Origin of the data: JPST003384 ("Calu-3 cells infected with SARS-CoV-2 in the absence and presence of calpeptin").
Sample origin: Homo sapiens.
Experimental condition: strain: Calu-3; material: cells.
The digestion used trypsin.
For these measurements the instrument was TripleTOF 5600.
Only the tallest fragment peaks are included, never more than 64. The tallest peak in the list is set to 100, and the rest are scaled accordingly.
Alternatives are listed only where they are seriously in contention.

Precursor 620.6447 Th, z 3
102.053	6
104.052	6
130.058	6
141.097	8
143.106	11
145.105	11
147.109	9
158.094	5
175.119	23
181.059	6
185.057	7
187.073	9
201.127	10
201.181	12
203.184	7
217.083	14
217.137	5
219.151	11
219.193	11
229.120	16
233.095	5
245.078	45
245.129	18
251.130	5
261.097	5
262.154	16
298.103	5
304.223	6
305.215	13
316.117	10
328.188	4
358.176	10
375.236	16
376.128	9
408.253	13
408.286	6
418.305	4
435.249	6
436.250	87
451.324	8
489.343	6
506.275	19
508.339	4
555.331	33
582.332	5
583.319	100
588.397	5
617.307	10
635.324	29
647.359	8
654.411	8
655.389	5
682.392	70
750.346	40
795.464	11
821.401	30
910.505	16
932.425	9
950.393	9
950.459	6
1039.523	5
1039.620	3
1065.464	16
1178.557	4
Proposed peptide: (itraq8)-MFVLDEADEMLSR
Conf.: 0.99
Runners-up: -
Monoisotopic mass: 1858.9112 Da; Error: +0.6 ppm; Share of listed intensity explained: 70%; Cleavages seen: 11 of 12; Measured neutral mass: 1858.912 Da
Matched peaks:
583.32: b2
436.25: b1
682.39: b3
245.08: internal DE
750.35: y6
555.33: a2
635.32: y5
175.12: y1
506.28: y4
245.13: y2-NH3
910.51: b5
1065.46: y9
375.24: y3
262.15: y2
229.12: internal LD
217.08: internal DE-CO
408.25: a1
305.22: whole tag
795.46: b4
316.12: internal DEA
617.31: y5-H2O
932.43: y8-H2O
187.07: internal AD
104.05: M immonium
158.09: y1-NH3
298.10: internal DEA-H2O
328.19: internal VLD
1178.56: y10